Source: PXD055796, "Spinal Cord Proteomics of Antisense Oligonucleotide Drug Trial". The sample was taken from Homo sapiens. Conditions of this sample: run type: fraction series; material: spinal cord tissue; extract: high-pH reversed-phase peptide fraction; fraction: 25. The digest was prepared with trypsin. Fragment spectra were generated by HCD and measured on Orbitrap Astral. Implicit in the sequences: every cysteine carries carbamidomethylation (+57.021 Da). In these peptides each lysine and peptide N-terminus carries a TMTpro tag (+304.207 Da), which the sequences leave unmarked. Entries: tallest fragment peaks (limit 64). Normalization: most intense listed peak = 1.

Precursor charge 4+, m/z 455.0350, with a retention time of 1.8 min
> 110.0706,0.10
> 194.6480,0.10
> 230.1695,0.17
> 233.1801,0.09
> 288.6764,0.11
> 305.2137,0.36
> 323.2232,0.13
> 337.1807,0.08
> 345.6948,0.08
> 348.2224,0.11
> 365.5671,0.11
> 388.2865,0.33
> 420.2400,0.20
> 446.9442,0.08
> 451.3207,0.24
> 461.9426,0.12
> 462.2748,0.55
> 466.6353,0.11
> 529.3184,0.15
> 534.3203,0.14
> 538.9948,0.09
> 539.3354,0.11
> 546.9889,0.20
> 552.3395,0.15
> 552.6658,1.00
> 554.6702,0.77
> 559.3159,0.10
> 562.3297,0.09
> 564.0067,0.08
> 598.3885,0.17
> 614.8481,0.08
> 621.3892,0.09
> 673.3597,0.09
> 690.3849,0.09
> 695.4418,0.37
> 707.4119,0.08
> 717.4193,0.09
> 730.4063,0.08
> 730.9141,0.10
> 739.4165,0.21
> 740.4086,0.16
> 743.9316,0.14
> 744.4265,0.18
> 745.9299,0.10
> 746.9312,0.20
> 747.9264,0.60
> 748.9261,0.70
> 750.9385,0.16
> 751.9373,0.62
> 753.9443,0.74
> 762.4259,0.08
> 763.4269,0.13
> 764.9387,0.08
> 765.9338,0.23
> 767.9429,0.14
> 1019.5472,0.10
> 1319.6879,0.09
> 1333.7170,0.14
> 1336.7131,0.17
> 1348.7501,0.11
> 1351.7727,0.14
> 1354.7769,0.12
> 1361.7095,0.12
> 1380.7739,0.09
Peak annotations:
- 451.3207: y1
- 598.3885: y2
- 695.4418: y3
- 348.2224: y3^2+
- 621.3892: y5^2+
- 466.6353: y6^3+
- 420.2400: b1
- 288.6764: b2^2+
- 690.3849: b3
- 345.6948: b3^2+
- 559.3159: b2-17
- 673.3597: b3-17
- 337.1807: b3-17^2+
- 305.2137: intact tag
Hits:
- DRNKPFK - 90%
PTMs: only the fixed ones
Formula: C64[13C]21H140N16[15N]6O20
Explained intensity: 17%
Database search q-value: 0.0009
Stretches of unproven order: none